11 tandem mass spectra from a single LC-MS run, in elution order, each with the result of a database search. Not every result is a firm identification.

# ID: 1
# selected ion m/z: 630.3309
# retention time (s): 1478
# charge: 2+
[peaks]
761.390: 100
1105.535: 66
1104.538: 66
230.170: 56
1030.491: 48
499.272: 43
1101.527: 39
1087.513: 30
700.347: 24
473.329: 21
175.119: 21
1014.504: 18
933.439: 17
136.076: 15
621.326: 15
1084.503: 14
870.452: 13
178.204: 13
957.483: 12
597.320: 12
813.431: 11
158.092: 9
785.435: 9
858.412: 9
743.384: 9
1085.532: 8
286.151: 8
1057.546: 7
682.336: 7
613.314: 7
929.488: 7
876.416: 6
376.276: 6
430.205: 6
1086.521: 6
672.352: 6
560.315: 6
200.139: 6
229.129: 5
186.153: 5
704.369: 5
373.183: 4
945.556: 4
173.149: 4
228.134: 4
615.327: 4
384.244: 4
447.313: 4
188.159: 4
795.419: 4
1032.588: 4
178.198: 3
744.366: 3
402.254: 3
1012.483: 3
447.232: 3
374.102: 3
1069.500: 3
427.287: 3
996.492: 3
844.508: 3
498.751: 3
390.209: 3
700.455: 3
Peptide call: (+229.16)-PGDGGSLGSGAR, secure
Modifications: a TMT 6/10/11-plex tag on the N-terminus
Monoisotopic mass: 1258.6469 Da
Residues whose order the peaks leave open: none
Annotation: {"y(1)": 175.12, "y(4)": 390.21, "y(5)": 447.23, "y(6)": 560.32, "y(8)": 704.37, "y(9)": 761.39, "y(10)": 876.42, "y(11)": 933.44, "b(2)": 384.24, "b(3)": 499.27, "b(5)": 613.31, "b(6)": 700.35, "b(7)": 813.43, "b(8)": 870.45, "b(9)": 957.48, "b(10)": 1014.50, "y(1)-NH3": 158.09, "y(2)-NH3": 229.13, "y(3)-NH3": 286.15, "y(4)-NH3": 373.18, "y(5)-NH3": 430.21, "y(9)-H2O": 743.38, "y(9)-NH3": 744.37, "y(10)-H2O": 858.41, "b(6)-H2O": 682.34, "b(7)-H2O": 795.42, "b(10)-H2O": 996.49, "a(6)": 672.35, "a(7)": 785.44, "a(9)": 929.49, "parent-H2O 2+": 621.33, "cleaved tag": 230.17}

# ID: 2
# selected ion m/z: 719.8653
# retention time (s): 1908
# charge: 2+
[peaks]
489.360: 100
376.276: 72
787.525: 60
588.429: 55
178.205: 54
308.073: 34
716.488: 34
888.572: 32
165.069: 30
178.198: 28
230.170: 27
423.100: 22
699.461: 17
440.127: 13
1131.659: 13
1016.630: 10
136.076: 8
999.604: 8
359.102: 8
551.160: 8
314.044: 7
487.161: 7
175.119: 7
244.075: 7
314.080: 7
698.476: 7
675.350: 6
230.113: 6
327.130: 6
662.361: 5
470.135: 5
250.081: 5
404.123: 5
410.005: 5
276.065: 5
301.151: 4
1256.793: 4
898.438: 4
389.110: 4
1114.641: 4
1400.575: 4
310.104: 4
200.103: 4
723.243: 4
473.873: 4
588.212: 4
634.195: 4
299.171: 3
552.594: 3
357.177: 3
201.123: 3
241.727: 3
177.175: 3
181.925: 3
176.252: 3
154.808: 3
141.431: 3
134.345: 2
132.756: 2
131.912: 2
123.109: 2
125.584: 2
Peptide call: M(+15.99)C(+57.02)DQTAQVLK(+229.16), secure
Modifications: oxidation on M1, carbamidomethylation on C2 and a TMT 6/10/11-plex tag on K10
Monoisotopic mass: 1437.7159 Da
Residues whose order the peaks leave open: M1-C2
Annotation: {"y(1)": 376.28, "y(2)": 489.36, "y(3)": 588.43, "y(4)": 716.49, "y(5)": 787.53, "y(6)": 888.57, "y(7)": 1016.63, "y(8)": 1131.66, "b(2)": 308.07, "b(3)": 423.10, "b(4)": 551.16, "b(6)": 723.24, "y(4)-H2O": 698.48, "y(4)-NH3": 699.46, "y(7)-NH3": 999.60, "y(8)-NH3": 1114.64, "b(2)-CH4SO": 244.08, "b(3)-CH4SO": 359.10, "b(4)-CH4SO": 487.16, "b(5)-CH4SO": 588.21, "b(5)-H2O": 634.20, "internal-AQ": 200.10, "internal-QT": 230.11, "internal-C(+57.02)D": 276.07, "internal-AQV": 299.17, "internal-QTA": 301.15, "internal-C(+57.02)DQ": 404.12, "cleaved tag": 230.17}

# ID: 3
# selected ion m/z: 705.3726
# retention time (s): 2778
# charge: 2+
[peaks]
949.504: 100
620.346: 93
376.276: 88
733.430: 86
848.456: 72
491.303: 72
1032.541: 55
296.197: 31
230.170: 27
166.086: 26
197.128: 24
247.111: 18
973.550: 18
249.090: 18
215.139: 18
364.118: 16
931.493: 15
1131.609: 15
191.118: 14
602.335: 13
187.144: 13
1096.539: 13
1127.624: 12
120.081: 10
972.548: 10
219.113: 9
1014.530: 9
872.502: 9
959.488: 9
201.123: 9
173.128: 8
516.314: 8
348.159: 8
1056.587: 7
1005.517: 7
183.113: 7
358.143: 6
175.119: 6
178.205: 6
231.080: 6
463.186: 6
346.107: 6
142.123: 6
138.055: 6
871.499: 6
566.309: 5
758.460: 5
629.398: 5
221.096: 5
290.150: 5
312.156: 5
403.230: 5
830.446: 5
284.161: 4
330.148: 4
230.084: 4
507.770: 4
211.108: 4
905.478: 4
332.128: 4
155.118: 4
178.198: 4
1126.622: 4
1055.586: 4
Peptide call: LTVM(+15.99)TDLEDK(+229.16), secure
Modifications: oxidation on M4 and a TMT 6/10/11-plex tag on K10
Monoisotopic mass: 1408.7322 Da
Residues whose order the peaks leave open: L1-T2
Annotation: {"y(1)": 376.28, "y(2)": 491.30, "y(3)": 620.35, "y(4)": 733.43, "y(5)": 848.46, "y(6)": 949.50, "y(7)": 1096.54, "b(2)": 215.14, "y(3)-H2O": 602.34, "y(5)-H2O": 830.45, "y(6)-H2O": 931.49, "y(7)-CH4SO": 1032.54, "y(8)-CH4SO": 1131.61, "b(2)-H2O": 197.13, "b(3)-H2O": 296.20, "a(2)": 187.14, "internal-TV-CO": 173.13, "internal-TV-H2O": 183.11, "internal-TV": 201.12, "internal-M(+15.99)T-CO": 221.10, "internal-M(+15.99)T-H2O": 231.08, "internal-VM(+15.99)": 247.11, "internal-M(+15.99)T": 249.09, "internal-TVM(+15.99)-H2O": 330.15, "internal-M(+15.99)TD-H2O": 346.11, "internal-TVM(+15.99)": 348.16, "internal-M(+15.99)TD": 364.12, "internal-VM(+15.99)TD": 463.19, "cleaved tag": 230.17}

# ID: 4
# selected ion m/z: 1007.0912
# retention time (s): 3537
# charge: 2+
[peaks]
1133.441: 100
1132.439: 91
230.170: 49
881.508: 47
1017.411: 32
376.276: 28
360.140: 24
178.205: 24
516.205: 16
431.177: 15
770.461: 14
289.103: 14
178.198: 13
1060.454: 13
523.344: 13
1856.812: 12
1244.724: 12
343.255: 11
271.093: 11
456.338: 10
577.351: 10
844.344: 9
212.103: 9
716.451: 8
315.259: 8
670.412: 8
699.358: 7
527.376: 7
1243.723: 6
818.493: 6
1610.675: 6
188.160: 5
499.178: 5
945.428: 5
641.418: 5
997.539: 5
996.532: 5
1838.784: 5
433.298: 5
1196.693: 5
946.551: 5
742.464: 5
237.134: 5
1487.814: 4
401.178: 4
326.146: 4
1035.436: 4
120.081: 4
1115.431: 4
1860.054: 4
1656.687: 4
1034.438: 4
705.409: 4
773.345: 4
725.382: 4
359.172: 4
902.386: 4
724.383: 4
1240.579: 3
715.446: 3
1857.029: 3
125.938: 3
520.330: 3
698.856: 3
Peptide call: (+229.16)-LLAGGEPTVQLQGSGK(+229.16), secure
Modifications: a TMT 6/10/11-plex tag on the N-terminus and a TMT 6/10/11-plex tag on K16
Monoisotopic mass: 2012.1672 Da
Cleavage: one end was not made by the enzyme
Residues whose order the peaks leave open: P7-V9
Annotation: {"y(1)": 376.28, "y(2)": 433.30, "y(3)": 520.33, "y(4)": 577.35, "y(5)": 705.41, "y(6)": 818.49, "y(7)": 946.55, "y(10)": 1243.72, "b(1)": 343.26, "b(2)": 456.34, "b(3)": 527.38, "b(5)": 641.42, "b(6)": 770.46, "a(1)": 315.26, "a(6)": 742.46, "cleaved tag": 230.17}

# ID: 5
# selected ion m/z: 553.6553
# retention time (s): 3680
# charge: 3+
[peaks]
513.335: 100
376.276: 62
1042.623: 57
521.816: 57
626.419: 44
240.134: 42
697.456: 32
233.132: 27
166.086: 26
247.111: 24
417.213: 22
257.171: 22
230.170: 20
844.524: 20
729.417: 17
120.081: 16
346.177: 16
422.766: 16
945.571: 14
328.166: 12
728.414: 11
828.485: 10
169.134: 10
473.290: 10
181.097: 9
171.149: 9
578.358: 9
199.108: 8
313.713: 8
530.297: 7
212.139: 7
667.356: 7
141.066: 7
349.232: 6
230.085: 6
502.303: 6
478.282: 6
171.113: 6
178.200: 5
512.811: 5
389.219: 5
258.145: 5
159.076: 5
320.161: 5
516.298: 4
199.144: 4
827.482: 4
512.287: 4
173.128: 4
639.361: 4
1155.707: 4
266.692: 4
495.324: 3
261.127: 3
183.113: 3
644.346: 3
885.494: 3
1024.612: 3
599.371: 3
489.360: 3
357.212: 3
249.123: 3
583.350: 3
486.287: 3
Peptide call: GTVVM(+15.99)IPTFALHK(+229.16), secure
Modifications: oxidation on M5 and a TMT 6/10/11-plex tag on K13
Monoisotopic mass: 1657.9428 Da
Residues whose order the peaks leave open: G1-T2
Annotation: {"y(1)": 376.28, "y(2)": 513.34, "y(2) 2+": 257.17, "y(3)": 626.42, "y(3) 2+": 313.71, "y(4)": 697.46, "y(4) 2+": 349.23, "y(5)": 844.52, "y(5) 2+": 422.77, "y(6)": 945.57, "y(6) 2+": 473.29, "y(7)": 1042.62, "y(7) 2+": 521.82, "y(8)": 1155.71, "y(8) 2+": 578.36, "b(2)": 159.08, "b(3)": 258.15, "b(4)": 357.21, "y(2)-H2O": 495.32, "y(7)-H2O": 1024.61, "y(7)-H2O 2+": 512.81, "b(2)-H2O": 141.07, "b(3)-H2O": 240.13, "internal-PT-CO": 171.11, "internal-VV-CO": 171.15, "internal-PT-H2O": 181.10, "internal-PT": 199.11, "internal-VV": 199.14, "internal-M(+15.99)I-CO": 233.13, "internal-VM(+15.99)": 247.11, "internal-TF": 249.12, "internal-M(+15.99)I": 261.13, "internal-TFA": 320.16, "internal-VVM(+15.99)": 346.18, "internal-PTFA": 417.21, "internal-PTFAL": 530.30, "internal-PTFALH": 667.36, "imm. F": 120.08, "cleaved tag": 230.17}

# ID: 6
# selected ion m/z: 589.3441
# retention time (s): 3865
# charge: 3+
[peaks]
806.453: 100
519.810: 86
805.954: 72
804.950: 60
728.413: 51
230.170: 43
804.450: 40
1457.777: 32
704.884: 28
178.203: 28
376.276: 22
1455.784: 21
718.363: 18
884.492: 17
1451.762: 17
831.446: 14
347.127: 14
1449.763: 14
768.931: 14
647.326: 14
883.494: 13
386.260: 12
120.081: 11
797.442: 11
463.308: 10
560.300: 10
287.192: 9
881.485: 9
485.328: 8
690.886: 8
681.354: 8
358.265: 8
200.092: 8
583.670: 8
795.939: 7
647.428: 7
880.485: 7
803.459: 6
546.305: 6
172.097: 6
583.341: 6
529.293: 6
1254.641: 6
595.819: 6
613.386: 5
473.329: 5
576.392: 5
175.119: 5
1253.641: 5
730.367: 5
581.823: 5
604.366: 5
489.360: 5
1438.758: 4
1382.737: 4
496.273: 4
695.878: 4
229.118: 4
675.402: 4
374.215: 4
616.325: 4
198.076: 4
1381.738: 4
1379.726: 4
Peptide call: unassigned

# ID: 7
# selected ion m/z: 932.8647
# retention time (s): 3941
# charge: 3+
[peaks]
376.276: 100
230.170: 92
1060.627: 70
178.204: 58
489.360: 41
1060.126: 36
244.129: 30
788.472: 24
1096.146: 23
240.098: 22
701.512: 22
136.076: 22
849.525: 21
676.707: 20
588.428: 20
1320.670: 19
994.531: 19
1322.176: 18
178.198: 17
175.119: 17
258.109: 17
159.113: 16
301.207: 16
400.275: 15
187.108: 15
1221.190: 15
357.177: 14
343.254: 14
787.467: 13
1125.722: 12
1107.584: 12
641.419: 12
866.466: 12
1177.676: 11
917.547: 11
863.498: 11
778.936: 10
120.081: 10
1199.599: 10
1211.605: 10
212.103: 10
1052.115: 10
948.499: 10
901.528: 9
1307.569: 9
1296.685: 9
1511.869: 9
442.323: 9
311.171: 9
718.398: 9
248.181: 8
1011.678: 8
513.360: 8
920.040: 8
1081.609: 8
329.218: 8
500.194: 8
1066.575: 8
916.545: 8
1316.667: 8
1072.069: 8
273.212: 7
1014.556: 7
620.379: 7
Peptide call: SVGLSYAPALLGRPSSDNPNVLVLK(+229.16), probable
Modifications: a TMT 6/10/11-plex tag on K25
Monoisotopic mass: 2795.5748 Da
Residues whose order the peaks leave open: S1-V2, L4-A7, P8-R13, P14-D17, P19-V21
Annotation: {"y(1)": 376.28, "y(2)": 489.36, "y(3)": 588.43, "y(4)": 701.51, "y(7)": 1011.68, "y(8)": 1125.72, "y(12)": 1511.87, "y(18) 2+": 1060.13, "b(2)": 187.11, "b(3)": 244.13, "a(2)": 159.11, "internal-PNV": 311.17, "imm. Y": 136.08, "cleaved tag": 230.17, "y(18) 2+ isotope": 1060.63}

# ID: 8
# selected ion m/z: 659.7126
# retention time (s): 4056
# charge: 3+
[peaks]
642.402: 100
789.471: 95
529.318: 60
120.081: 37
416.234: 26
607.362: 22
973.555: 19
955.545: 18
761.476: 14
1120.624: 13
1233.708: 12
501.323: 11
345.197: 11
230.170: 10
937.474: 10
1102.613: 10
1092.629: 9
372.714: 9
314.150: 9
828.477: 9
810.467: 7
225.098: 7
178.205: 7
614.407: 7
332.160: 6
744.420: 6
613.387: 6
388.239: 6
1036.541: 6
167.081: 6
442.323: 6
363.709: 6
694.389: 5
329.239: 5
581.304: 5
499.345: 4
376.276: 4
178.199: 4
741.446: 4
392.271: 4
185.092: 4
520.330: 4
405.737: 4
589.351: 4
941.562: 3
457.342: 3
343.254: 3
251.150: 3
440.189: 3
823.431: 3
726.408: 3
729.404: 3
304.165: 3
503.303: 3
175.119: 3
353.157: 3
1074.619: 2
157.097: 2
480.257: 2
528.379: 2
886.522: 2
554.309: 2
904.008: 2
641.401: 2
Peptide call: none found

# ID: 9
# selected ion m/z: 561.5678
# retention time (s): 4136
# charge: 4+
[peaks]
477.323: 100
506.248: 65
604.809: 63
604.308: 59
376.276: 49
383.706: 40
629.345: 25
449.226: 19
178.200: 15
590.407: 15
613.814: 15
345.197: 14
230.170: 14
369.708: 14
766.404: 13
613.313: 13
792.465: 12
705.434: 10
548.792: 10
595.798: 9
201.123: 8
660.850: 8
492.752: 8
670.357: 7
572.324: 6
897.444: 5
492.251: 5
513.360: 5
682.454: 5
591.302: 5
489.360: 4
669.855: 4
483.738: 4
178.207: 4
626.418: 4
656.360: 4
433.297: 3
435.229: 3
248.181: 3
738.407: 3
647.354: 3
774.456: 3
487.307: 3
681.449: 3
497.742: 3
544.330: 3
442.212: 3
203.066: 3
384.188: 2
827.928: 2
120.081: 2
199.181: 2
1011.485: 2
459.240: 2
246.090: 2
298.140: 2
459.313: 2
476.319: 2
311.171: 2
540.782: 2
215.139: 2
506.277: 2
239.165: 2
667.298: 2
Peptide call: (+229.16)-N(+0.98)GGLGHMNITLLSDITK(+229.16), secure
Modifications: a TMT 6/10/11-plex tag on the N-terminus, deamidation on N1 and a TMT 6/10/11-plex tag on K17
Monoisotopic mass: 2242.2397 Da
Residues whose order the peaks leave open: I9-T10
Annotation: {"y(1)": 376.28, "y(2)": 477.32, "y(2) 2+": 239.17, "y(3)": 590.41, "y(4)": 705.43, "y(5)": 792.47, "b(1)": 345.20, "b(3)": 459.24, "b(4)": 572.32, "b(5)": 629.35, "b(6)": 766.40, "b(6) 2+": 383.71, "b(7)": 897.44, "b(7) 2+": 449.23, "b(8)": 1011.49, "b(8) 2+": 506.25, "b(10) 2+": 613.31, "b(11) 2+": 669.86, "y(2)-H2O": 459.31, "y(5)-H2O": 774.46, "b(3)-NH3": 442.21, "b(10)-H2O 2+": 604.31, "b(11)-H2O 2+": 660.85, "a(4)": 544.33, "a(6)": 738.41, "internal-LS": 201.12, "internal-SD": 203.07, "internal-IT": 215.14, "internal-MN": 246.09, "cleaved tag": 230.17, "b(10)-H2O 2+ isotope": 604.81, "b(10) 2+ isotope": 613.81}

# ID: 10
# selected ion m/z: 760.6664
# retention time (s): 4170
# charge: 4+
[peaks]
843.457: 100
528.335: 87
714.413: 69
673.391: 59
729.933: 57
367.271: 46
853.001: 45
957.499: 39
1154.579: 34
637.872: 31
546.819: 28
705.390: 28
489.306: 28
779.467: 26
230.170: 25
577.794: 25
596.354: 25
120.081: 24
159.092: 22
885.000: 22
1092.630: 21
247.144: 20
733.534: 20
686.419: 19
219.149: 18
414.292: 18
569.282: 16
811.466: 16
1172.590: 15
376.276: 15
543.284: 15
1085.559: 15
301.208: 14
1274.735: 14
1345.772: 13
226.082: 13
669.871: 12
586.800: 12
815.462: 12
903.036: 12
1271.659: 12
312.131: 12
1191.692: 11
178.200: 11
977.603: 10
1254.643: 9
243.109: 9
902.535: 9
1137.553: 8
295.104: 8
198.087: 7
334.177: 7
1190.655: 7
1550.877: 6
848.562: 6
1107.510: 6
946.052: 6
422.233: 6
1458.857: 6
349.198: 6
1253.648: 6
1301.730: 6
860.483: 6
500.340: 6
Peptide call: (+229.16)-ALNWENQSVFVLAM(+15.99)VDEDK(+229.16)K(+229.16), secure
Modifications: a TMT 6/10/11-plex tag on the N-terminus, oxidation on M14, a TMT 6/10/11-plex tag on K19 and a TMT 6/10/11-plex tag on K20
Monoisotopic mass: 3038.6355 Da
Cleavage: one end was not made by the enzyme
Residues whose order the peaks leave open: V11-L12
Annotation: {"y(1)": 376.28, "y(2)": 733.53, "y(2) 2+": 367.27, "y(3)": 848.56, "y(4)": 977.60, "y(4) 2+": 489.31, "y(5)": 1092.63, "y(5) 2+": 546.82, "y(6)": 1191.69, "y(6) 2+": 596.35, "y(7) 2+": 669.87, "y(8) 2+": 705.39, "y(10) 2+": 811.47, "y(11) 2+": 885.00, "b(1)": 301.21, "b(2)": 414.29, "b(3)": 528.34, "b(4)": 714.41, "b(5)": 843.46, "b(6)": 957.50, "b(7)": 1085.56, "b(8)": 1172.59, "b(9)": 1271.66, "y(7)-CH4SO": 1274.74, "y(7)-CH4SO 2+": 637.87, "y(8)-CH4SO": 1345.77, "y(8)-CH4SO 2+": 673.39, "y(9)-CH4SO": 1458.86, "y(10)-CH4SO 2+": 779.47, "y(11)-CH4SO 2+": 853.00, "b(8)-H2O": 1154.58, "b(9)-H2O": 1253.65, "b(9)-NH3": 1254.64, "a(3)": 500.34, "a(4)": 686.42, "a(5)": 815.46, "internal-VF-CO": 219.15, "internal-NQ": 243.11, "internal-VF": 247.14, "internal-SVF": 334.18, "imm. F": 120.08, "imm. W": 159.09, "cleaved tag": 230.17}

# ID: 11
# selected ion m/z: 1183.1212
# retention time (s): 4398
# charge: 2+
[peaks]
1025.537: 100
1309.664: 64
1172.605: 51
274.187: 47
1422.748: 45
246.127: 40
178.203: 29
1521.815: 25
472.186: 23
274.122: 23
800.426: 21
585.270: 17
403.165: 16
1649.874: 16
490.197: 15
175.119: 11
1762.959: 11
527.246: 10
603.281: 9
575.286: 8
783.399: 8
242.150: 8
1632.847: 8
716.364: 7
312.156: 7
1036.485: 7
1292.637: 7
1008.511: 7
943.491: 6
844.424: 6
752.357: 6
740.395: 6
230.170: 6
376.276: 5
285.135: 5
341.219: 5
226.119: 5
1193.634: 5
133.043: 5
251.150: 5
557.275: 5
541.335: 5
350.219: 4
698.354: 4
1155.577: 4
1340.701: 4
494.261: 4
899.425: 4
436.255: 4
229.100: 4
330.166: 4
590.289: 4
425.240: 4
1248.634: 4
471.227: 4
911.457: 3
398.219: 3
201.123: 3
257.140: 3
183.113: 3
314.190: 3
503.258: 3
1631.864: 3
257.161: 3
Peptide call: C(+57.02)IESLLQVIHFPQPLSNDVR, secure
Modifications: carbamidomethylation on C1
Monoisotopic mass: 2364.2260 Da
Residues whose order the peaks leave open: C1-I2, P12-Q13, P14-L15, N17-D18
Annotation: {"y(1)": 175.12, "y(2)": 274.19, "y(4)": 503.26, "y(5)": 590.29, "y(7)": 800.43, "y(9)": 1025.54, "y(10)": 1172.61, "y(11)": 1309.66, "y(12)": 1422.75, "y(13)": 1521.82, "y(14)": 1649.87, "y(15)": 1762.96, "b(2)": 274.12, "b(3)": 403.17, "b(4)": 490.20, "b(5)": 603.28, "b(6)": 716.36, "b(7)": 844.42, "b(8)": 943.49, "b(10)": 1193.63, "b(11)": 1340.70, "y(2)-NH3": 257.16, "y(8)-NH3": 911.46, "y(9)-NH3": 1008.51, "y(10)-NH3": 1155.58, "y(11)-NH3": 1292.64, "y(14)-H2O": 1631.86, "y(14)-NH3": 1632.85, "b(4)-H2O": 472.19, "b(5)-H2O": 585.27, "b(6)-H2O": 698.35, "a(1)": 133.04, "a(2)": 246.13, "a(5)": 575.29, "internal-SL-H2O": 183.11, "internal-SL": 201.12, "internal-PQ": 226.12, "internal-LQ": 242.15, "internal-IH": 251.15, "internal-HF-CO": 257.14, "internal-HF": 285.14, "internal-IES-H2O": 312.16, "internal-IES": 330.17, "internal-LQV": 341.22, "internal-VIH": 350.22, "internal-IHF": 398.22, "internal-PQPL": 436.26, "internal-PLSND": 527.25}

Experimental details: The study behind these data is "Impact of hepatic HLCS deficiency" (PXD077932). Sample species: Mus musculus. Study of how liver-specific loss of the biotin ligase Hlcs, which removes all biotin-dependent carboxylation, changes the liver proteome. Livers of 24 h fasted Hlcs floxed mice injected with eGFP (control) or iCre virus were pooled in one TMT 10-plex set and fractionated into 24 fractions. Liver lysed in 8 M urea/TEAB, digested with LysC and trypsin, TMT 10-plex labelled, basic pH reverse-phase fractionation into 24 fractions, each run 2 h on Easy nLC 1200 with Orbitrap Fusion Lumos, HCD MS2. Recorded for this sample: run type: fraction series; material: liver; genotype: Hlcs floxed; time: 24 h fasted; tmt mix: eGFP-injected control and iCre-injected Hlcs liver knockout; fraction: 9. The digestion used trypsin. Note that the data were acquired on Orbitrap Fusion Lumos with HCD fragmentation.